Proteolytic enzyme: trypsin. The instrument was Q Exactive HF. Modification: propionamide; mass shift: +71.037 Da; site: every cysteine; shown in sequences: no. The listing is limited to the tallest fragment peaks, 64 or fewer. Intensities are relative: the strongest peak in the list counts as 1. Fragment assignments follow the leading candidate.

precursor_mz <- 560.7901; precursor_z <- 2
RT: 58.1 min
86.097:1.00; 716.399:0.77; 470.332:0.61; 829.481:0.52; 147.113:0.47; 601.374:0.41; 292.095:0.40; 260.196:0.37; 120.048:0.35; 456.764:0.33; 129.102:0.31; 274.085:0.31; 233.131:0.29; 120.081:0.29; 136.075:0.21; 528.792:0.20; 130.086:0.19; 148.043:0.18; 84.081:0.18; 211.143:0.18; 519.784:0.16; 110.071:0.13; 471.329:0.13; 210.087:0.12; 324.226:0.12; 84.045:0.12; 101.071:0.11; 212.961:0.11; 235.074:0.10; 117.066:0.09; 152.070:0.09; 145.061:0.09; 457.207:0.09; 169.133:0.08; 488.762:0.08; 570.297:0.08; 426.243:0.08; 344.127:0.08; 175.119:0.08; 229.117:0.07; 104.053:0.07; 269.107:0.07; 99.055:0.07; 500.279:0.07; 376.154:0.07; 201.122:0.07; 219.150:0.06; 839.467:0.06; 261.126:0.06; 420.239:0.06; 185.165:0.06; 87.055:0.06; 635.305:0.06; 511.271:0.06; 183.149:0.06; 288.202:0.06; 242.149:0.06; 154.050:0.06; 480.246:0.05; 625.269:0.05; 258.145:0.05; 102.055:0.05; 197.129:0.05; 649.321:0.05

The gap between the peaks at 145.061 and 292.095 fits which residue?
Gap: 147.034 | Match: methionine (M) with oxidation | Residue mass: 147.035

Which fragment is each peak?
84.081 -> immonium K-NH3 | 86.097 -> immonium L/I | 104.053 -> immonium M | 117.066 -> a2+ | 129.102 -> y1-H2O+ | 130.086 -> y1-NH3+ | 145.061 -> b2+ | 147.113 -> y1+ | 183.149 -> int(PL-CO) | 201.122 -> int(ID-CO) | 211.143 -> int(PL) | 229.117 -> int(ID) | 233.131 -> int(M[+15.9949]I-CO) | 235.074 -> int(SM[+15.9949]) | 260.196 -> y2+ | 261.126 -> int(M[+15.9949]I) | 274.085 -> b3-H2O+ | 292.095 -> b3+ | 324.226 -> int(PLL) | 344.127 -> int(DMP) | 376.154 -> int(M[+15.9949]ID) | 456.764 -> y8-CH4SO++ | 457.207 -> int(IDMP) | 470.332 -> y4+ | 480.246 -> y8-NH3++ | 488.762 -> y8++ | 528.792 -> precursor-CH4SO++ | 601.374 -> y5+ | 716.399 -> y6+ | 829.481 -> y7+

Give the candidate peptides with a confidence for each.
GSM[+15.9949]IDMPLLK
Estimated confidence: 99%
Alternative assignments: -

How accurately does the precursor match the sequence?
The m/z should be 560.7907 in theory, so the error is -1.0 ppm.

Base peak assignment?
m/z 86.097, ion immonium L/I, the immonium ion of leucine or isoleucine.

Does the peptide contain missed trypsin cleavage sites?
No, none.

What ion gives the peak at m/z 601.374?
The peak at m/z 601.374 is assigned to y5+, which represents the last 5 residues (MPLLK), charge 1+.